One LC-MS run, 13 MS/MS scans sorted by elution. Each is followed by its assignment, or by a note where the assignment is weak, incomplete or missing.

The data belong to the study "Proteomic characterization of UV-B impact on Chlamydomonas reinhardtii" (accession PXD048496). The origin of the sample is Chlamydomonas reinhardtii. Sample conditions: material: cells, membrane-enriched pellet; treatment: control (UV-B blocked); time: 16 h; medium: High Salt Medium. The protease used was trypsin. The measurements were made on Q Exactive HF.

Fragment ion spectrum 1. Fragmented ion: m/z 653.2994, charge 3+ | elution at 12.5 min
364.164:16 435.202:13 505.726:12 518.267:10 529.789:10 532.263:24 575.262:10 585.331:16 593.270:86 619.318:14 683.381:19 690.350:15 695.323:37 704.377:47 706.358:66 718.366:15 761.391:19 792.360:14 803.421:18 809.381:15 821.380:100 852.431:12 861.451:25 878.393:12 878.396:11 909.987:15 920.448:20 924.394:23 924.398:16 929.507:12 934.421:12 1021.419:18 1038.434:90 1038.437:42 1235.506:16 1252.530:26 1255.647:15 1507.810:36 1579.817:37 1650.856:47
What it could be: {"TGVHHYGGN(+0.98)NVDLGTAC(+57.02)GK": "80%", "TGVHHYGGNN(+0.98)VDLGTAC(+57.02)GK": "10%"}
The doubt is over which residue is modified.
Fragment ions under the best match: 364.164 y3+; 435.202 y4+; 532.263 b5+; 575.262 y11++; 593.270 y6+; 695.323 b6+; 706.358 y7+; 821.380 y8+; 920.448 y9+; 924.394 b9+; 1021.419 b10-NH3+; 1038.437 b10+; 1235.506 b12-NH3+; 1252.530 b12+

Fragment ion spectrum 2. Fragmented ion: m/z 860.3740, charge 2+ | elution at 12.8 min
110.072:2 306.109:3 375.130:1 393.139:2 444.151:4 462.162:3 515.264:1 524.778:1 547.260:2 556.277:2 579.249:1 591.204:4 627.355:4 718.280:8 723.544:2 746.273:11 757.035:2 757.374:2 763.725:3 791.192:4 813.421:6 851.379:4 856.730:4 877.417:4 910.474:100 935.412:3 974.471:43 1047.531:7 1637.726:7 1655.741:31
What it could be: {"(+27.99)-NYSSEHPGEGAM(+15.99)AAVR": "40%"}
Fragment ions: 110.072 immonium H; 306.109 b2+; 375.130 b3-H2O+; 393.139 b3+; 462.162 b4-H2O+; 547.260 y11-H2O++; 591.204 b5-H2O+; 627.355 y7-CH4SO+; 718.280 a6+; 746.273 b6+; 813.421 y9-CH4SO+; 877.417 y9+; 910.474 y10-CH4SO+; 974.471 y10+; 1047.531 y11-CH4SO+

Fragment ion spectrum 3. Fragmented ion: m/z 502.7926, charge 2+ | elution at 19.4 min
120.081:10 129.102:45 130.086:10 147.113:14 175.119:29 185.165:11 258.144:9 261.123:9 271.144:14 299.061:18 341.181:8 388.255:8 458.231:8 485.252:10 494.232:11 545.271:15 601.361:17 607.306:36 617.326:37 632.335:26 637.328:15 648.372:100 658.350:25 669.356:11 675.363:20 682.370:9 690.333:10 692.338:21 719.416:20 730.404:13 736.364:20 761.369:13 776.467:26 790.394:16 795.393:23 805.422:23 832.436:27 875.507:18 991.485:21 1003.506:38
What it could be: {"(+27.99)-SIKPYLQK": "85%"}
Fragment ions: 129.102 y1-H2O+; 130.086 y1-NH3+; 147.113 y1+; 258.144 y2-NH3+; 388.255 y3+; 617.326 b5+; 648.372 y5+; 776.467 y6+

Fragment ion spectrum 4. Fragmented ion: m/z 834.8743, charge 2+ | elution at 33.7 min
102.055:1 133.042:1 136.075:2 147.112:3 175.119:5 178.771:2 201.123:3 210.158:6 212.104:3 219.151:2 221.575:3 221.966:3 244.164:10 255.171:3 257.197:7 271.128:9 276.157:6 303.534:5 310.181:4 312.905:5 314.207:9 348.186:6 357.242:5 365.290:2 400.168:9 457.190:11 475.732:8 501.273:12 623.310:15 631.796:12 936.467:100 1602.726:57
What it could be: {"(+27.99)-LEEGEM(+15.99)PLNTYSNK": "40%"}
Fragment ions: 102.055 immonium E; 136.075 immonium Y; 147.112 y1+; 271.128 b2+; 348.186 y3+; 400.168 b3+; 457.190 b4+; 936.467 y8+

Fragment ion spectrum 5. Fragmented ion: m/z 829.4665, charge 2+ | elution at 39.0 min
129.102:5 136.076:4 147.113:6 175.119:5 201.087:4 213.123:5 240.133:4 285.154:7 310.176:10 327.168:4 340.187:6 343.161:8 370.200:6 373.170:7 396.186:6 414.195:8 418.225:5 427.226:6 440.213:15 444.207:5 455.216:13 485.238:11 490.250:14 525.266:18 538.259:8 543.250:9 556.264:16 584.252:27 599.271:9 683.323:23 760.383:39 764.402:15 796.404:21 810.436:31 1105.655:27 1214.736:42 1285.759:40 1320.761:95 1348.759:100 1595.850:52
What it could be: {"(+27.99)-KTDAPLRLPISGAYK": "15%", "K(+27.99)TDAPLRLPISGAYK": "15%", "KT(+27.99)DAPLRLPISGAYK": "10%"}
The doubt is over which residue is modified.
Fragment ions under the best match: 129.102 a1+; 136.076 immonium Y; 147.113 y1+; 240.133 b2-H2O+; 310.176 y2+; 373.170 b3+; 444.207 b4+; 525.266 y5+; 1285.759 y12+; 1320.761 a13+; 1348.759 b13+

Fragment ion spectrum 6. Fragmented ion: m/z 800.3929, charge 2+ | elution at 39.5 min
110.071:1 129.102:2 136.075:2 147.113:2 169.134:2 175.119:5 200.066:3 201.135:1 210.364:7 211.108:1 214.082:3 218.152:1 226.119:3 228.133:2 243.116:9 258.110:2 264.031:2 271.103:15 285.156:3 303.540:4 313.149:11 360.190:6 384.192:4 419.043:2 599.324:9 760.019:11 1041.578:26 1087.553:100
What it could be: {"(+27.99)-GNALEPATYTEHLR": "40%"}
Fragment ions: 110.071 immonium H; 136.075 immonium Y; 175.119 y1+; 200.066 b2+; 271.103 b3+; 384.192 b4+; 1087.553 y9+

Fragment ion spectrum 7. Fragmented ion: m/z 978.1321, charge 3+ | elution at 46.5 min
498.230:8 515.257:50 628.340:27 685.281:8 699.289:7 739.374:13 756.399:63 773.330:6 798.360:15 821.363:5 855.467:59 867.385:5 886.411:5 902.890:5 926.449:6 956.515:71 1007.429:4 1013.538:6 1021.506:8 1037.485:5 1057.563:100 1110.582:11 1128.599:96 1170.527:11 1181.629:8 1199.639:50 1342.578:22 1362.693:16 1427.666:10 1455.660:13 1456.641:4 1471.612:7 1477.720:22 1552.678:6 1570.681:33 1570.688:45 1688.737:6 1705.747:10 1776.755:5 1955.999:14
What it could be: {"VGSD(-18.01)GSAELKEDDGIDYAATTVQLPGGER": "45%", "VGS(-18.01)DGSAELKEDDGIDYAATTVQLPGGER": "15%", "VGSDGS(-18.01)AELKEDDGIDYAATTVQLPGGER": "15%", "VGSDGSAE(-18.01)LKEDDGIDYAATTVQLPGGER": "10%"}
The doubt is over which residue is modified.
Fragment ions under the best match: 498.230 y5-NH3+; 515.257 y5+; 628.340 y6+; 685.281 b8+; 739.374 y14++; 756.399 y7+; 798.360 b9+; 855.467 y8+; 867.385 b17++; 902.890 b18++; 926.449 b10+; 956.515 y9+; 1037.485 b11-H2O+; 1057.563 y10+; 1110.582 y11-H2O+; 1128.599 y11+; 1170.527 b12+; 1181.629 y12-H2O+; 1199.639 y12+; 1342.578 b14+; 1362.693 y13+; 1427.666 a15+; 1455.660 b15+; 1477.720 y14+; 1552.678 b16-H2O+; 1570.688 b16+

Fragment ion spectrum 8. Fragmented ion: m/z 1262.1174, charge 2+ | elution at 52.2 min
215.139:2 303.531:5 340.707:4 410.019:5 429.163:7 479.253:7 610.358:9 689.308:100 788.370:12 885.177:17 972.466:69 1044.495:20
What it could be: {"TIYTLQALSTGSGDAAPSVPTDDNK selected as M+1": "60%"}
Fragment ions: 215.139 b2+; 429.163 int PTDD; 479.253 b4+; 689.308 y6+; 788.370 y7+; 972.466 y9+

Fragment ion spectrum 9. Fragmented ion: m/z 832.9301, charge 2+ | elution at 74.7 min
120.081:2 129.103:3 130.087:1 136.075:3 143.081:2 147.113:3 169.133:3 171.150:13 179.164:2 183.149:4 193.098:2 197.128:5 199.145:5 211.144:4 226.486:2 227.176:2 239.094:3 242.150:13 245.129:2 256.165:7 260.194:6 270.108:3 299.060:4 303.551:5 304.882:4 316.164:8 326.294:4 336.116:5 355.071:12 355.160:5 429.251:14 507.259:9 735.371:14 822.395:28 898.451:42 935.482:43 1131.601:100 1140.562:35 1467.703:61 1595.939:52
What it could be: {"VVGYDPVLSLDAAW(+31.99)K": "85%"}
Fragment ions: 129.103 y1-H2O+; 130.087 y1-NH3+; 136.075 immonium Y; 143.081 int AA; 147.113 y1+; 169.133 int PV-CO; 171.150 a2+; 197.128 int PV; 199.145 b2+; 256.165 b3+; 507.259 y4+; 735.371 y6+; 822.395 y7+; 935.482 y8+; 1131.601 y10+

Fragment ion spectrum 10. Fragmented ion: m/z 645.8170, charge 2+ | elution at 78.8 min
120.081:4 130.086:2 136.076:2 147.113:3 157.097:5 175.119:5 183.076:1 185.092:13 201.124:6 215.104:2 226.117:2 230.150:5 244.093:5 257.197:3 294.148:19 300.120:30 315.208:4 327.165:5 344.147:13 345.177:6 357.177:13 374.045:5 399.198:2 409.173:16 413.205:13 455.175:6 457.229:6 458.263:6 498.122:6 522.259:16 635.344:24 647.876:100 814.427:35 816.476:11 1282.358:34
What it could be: {"(+27.99)-GVDLDQLLDM(+15.99)K": "90%"}
Fragment ions: 130.086 y1-NH3+; 147.113 y1+; 157.097 a2+; 185.092 b2+; 230.150 y2-CH4SO+; 294.148 y2+; 300.120 b3+; 344.147 int DLD; 345.177 y3-CH4SO+; 357.177 int LDQ; 409.173 y3+; 413.205 b4+; 458.263 y4-CH4SO+; 522.259 y4+; 635.344 y5+; 814.427 y7-CH4SO+

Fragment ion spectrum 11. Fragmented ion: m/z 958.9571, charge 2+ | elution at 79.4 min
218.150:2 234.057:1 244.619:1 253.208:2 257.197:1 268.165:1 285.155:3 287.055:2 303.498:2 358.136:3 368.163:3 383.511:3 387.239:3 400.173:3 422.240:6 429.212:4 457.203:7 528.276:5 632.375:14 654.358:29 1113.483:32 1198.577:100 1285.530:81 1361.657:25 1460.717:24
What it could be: {"GDAGGVVYPGGAFDPLGFAK with a sodium ion in place of a proton (+21.982 Da); the site is not settled": "40%"}
Fragment ions: 218.150 y2+; 268.165 int PLG; 285.155 int AGGV; 358.136 b5+; 422.240 y4+; 429.212 a6+; 457.203 b6+; 632.375 y6+; 1198.577 y12+; 1361.657 y13+; 1460.717 y14+

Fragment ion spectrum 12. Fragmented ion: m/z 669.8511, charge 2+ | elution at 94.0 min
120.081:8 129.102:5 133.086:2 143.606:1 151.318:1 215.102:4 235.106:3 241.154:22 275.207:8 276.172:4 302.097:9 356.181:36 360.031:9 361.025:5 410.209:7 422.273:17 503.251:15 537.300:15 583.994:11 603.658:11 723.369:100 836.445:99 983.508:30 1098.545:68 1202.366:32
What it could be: {"(+27.99)-IVDFLADDFKK": "85%"}
Fragment ions: 120.081 immonium F; 129.102 y1-H2O+; 215.102 int VD; 241.154 b2+; 275.207 y2+; 276.172 int FK; 302.097 int ADD; 356.181 b3+; 410.209 y7-NH3++; 422.273 y3+; 503.251 b4+; 537.300 y4+; 723.369 y6+; 836.445 y7+; 983.508 y8+; 1098.545 y9+

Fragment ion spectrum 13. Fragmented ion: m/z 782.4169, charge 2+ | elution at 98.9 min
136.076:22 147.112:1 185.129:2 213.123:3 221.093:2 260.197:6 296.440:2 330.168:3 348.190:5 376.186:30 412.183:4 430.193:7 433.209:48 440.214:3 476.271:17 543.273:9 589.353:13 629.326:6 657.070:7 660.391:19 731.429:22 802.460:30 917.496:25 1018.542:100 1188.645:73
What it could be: {"(+27.99)-ALYGLTDAAALTDLK": "90%"}
Fragment ions: 136.076 immonium Y; 147.112 y1+; 185.129 a2+; 213.123 b2+; 221.093 int YG; 260.197 y2+; 330.168 int LTD; 348.190 a3+; 376.186 b3+; 433.209 b4+; 476.271 y4+; 589.353 y5+; 629.326 b6-H2O+; 660.391 y6+; 731.429 y7+; 802.460 y8+; 917.496 y9+; 1018.542 y10+; 1188.645 y12+